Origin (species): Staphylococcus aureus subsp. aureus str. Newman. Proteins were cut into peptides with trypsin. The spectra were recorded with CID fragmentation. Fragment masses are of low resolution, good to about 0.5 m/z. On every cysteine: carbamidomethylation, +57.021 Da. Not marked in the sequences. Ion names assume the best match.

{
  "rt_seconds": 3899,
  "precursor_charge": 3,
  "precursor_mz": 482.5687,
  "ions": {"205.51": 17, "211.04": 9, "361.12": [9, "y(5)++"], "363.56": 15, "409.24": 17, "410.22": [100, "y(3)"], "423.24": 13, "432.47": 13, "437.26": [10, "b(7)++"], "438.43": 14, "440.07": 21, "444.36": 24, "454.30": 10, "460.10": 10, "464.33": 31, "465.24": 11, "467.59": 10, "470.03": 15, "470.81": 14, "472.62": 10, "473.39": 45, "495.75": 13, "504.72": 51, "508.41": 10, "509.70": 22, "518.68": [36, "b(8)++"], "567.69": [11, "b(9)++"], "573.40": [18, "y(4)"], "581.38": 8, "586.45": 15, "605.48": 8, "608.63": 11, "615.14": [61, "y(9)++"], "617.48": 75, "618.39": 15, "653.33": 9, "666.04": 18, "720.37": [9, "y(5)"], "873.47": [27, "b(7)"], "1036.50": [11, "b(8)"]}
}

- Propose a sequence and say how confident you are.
  TDDR(+10)IDFYPQR(+10)
P(correct): 99%
Competing matches: nothing close

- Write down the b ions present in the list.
  b7, b8 and b9.

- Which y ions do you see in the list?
  y3, y4, y5 and y9.

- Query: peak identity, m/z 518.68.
  The peak at m/z 518.68 comes from b(8)++, that is, the first 8 residues (TDDRIDFY), charge 2+.

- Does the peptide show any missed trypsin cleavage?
  Missed sites: 0.